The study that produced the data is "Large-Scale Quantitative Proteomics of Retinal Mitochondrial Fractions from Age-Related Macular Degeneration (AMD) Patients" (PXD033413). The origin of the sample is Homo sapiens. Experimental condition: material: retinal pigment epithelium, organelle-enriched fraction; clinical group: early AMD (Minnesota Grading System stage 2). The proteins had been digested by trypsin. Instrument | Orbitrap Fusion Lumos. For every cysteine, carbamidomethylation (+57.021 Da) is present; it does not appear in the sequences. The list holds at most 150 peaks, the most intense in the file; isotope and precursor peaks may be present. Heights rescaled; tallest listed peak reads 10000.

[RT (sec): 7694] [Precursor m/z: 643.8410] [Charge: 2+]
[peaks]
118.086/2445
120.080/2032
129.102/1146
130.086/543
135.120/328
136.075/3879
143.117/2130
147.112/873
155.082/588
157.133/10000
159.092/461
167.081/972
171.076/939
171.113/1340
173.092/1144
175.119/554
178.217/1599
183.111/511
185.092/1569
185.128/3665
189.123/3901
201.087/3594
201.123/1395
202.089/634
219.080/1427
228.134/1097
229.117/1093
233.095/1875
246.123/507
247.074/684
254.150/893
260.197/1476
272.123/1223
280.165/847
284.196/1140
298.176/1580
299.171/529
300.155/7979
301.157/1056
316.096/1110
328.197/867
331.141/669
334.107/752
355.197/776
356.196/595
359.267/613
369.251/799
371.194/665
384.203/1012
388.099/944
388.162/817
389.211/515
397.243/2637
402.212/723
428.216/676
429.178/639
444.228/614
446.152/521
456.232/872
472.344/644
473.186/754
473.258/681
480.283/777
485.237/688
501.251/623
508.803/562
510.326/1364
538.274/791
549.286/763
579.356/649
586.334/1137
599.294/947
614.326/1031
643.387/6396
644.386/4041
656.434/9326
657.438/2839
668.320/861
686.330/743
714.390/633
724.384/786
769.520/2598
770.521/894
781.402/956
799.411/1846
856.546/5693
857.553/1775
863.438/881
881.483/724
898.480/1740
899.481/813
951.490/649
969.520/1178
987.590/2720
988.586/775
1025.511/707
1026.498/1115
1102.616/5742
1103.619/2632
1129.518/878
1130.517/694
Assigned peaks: 118.086 is y1 | 189.123 is y2 | 171.113 is b2 | 284.196 is b3 | 444.228 is b4 | 501.251 is b5 | 614.326 is b6 | 799.411 is b9 | 898.480 is b10 | 969.520 is b11 | 300.155 is y3-H2O | 371.194 is y4-H2O | 724.384 is b8-H2O | 781.402 is b9-H2O | 143.117 is a2 | 586.334 is a6 | 228.134 is int(GLG) | 272.123 is int(AEA) | 299.171 is int(GLGA) | 331.141 is int(LCG) | 388.162 is int(CGLG) | 301.157 is y3-H2O isotope | 899.481 is b10 isotope
Peptide call: GLLCGLGAGVAEAV
Probability correct: 99%
Modified residues: only the fixed ones
Calculated monoisotopic mass: 1285.6700 Da
Precursor mass error: -2.0 ppm
Share of listed intensity explained: 23%
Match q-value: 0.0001
Protein match: Tricarboxylate transport protein, mitochondrial (SLC25A1, P53007)
Location: 124-137
Species: Homo sapiens
Observed mass: 1285.667 Da
Stretches of unproven order: G1-L2, G7-G9